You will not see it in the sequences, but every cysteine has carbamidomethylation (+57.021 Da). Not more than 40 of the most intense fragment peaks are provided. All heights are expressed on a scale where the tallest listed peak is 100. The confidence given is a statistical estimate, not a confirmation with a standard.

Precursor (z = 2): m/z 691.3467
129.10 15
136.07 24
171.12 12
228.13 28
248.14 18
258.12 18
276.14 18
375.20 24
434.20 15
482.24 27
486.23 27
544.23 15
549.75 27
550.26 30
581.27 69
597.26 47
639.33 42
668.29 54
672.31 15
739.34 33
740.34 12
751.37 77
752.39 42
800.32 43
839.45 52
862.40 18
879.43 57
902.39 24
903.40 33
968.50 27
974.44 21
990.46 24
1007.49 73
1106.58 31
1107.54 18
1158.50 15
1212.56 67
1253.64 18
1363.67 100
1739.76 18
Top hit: QFVQQGLFSDGR
Certainty: 99%
Lower-ranked matches: none found
Mods: none
Chemical formula: C61H92N18O19
Error: +0.2 ppm
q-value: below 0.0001
Fragment assignments: 248.14 (a2), 258.12 (b2-H2O), 276.14 (b2), 375.20 (b3), 434.20 (y4), 486.23 (b4-NH3), 581.27 (y5), 751.37 (y7), 862.40 (y8-NH3), 879.43 (y8), 990.46 (y9-NH3), 1007.49 (y9), 1106.58 (y10), 1253.64 (y11)

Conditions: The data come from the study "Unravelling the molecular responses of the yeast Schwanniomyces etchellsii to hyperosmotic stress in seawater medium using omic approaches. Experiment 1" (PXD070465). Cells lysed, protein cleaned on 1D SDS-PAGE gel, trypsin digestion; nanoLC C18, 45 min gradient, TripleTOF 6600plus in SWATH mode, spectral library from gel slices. Sample details: organism: Schwanniomyces etchellsii; strain: CECT 11406; material: yeast cells. The proteins had been digested by trypsin. The instrument used was TripleTOF 6600+.